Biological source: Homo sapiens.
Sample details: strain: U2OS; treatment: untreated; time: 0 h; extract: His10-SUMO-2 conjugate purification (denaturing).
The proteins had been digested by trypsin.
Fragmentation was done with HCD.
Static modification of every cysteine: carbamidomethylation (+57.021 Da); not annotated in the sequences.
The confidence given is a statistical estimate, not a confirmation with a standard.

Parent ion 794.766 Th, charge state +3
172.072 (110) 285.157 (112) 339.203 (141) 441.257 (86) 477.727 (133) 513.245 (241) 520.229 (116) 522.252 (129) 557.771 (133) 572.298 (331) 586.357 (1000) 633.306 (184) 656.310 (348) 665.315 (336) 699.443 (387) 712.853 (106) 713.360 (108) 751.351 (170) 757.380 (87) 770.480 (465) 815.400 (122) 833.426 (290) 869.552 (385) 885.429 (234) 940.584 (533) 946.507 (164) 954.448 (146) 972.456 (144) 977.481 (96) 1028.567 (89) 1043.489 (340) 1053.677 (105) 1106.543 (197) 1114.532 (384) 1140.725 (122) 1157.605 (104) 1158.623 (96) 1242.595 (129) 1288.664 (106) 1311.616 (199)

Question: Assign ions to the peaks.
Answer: y5 586.36 | y6 699.44 | y7 770.48 | y8 869.55 | y9 940.58 | y10 1053.68 | b2 285.16 | b3 441.26 | b4 572.30 | b7 885.43 | b8 972.46 | b9 1043.49 | b9 2+ 522.25 | b10 1114.53 | b10 2+ 557.77 | b11 1242.60 | b12 2+ 665.32 | b14 2+ 757.38 | b8-H2O 954.45 | b8-H2O 2+ 477.73 | b9-H2O 2+ 513.25 | b12-H2O 1311.62 | b12-H2O 2+ 656.31 | b13-H2O 2+ 712.85 | b16-H2O 2+ 833.43 | internal-PLQ 339.20 | b13-H2O 2+ iso1 713.36

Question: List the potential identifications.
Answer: (carb)-IQRMPSESAAQSLAVALPLQTK
Confidence: 0.99

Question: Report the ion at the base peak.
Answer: The peak at m/z 586.357 is assigned to y5, which represents the last 5 residues (PLQTK), charge 1+.

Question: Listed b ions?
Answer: b2, b3, b4, b7, b8, b9, b10, b11, b12 and b14.

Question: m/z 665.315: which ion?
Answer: Ion: b12 2+. m/z: 665.315. Corresponds to the first 12 residues (IQRMPSESAAQS), charge 2+.

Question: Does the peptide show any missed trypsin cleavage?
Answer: Cleavage was missed after R3, for a total of 1.